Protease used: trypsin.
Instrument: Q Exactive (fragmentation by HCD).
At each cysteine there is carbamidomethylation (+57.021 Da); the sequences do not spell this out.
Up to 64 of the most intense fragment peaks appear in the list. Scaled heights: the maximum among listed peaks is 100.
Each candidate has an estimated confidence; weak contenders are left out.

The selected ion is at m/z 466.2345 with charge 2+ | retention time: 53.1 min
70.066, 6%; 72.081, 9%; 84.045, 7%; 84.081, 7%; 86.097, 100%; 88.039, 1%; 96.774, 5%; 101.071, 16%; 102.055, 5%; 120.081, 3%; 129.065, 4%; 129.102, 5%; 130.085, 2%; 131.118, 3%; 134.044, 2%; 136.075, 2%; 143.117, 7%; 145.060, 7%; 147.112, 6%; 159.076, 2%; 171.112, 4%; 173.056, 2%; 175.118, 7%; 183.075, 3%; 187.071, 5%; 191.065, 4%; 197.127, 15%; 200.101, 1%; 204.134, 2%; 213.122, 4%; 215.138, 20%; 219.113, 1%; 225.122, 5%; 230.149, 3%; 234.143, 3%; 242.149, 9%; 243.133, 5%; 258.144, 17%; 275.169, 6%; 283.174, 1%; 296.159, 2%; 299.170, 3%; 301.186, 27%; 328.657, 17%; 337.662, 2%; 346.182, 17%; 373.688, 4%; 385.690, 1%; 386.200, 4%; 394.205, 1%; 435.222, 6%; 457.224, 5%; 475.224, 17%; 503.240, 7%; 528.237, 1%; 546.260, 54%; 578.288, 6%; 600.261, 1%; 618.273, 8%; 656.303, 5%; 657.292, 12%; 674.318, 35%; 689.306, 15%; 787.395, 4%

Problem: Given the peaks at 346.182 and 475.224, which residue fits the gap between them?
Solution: The gap comes to 129.042. The residue that fits is glutamate (E), residue mass 129.043.

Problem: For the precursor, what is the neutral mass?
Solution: First m/z − 1.00728, then × 2: 930.454 Da.

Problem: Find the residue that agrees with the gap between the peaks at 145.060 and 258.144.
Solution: Gap 113.084: leucine or isoleucine (L/I), residue mass 113.084.

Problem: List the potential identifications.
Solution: SGLQAEGNR
How sure: confident
Not ruled out: none close

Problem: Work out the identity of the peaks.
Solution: 84.045 imm. E-H2O, 86.097 imm. L/I, 101.071 imm. Q, 102.055 imm. E, 143.117 internal GL-CO, 145.060 b2+, 159.076 internal EG-CO, 171.112 internal GL, 175.118 y1+, 187.071 internal EG, 200.101 internal QA, 230.149 a3+, 242.149 internal LQ, 258.144 b3+, 299.170 internal GLQ, 328.657 y6-H2O++, 337.662 y6++, 346.182 y3+, 385.690 y7-NH3++, 386.200 b4+, 394.205 y7++, 457.224 precursor-H2O++, 475.224 y4+, 546.260 y5+, 656.303 y6-H2O+, 657.292 y6-NH3+, 674.318 y6+, 787.395 y7+
Probably mixed in: EIADSDPGK (2+, m/z 466.22): 147.112 y1+, 204.134 y2+, 243.133 b2+, 301.186 y3+, 503.240 y5+, 618.273 y6+, 689.306 y7+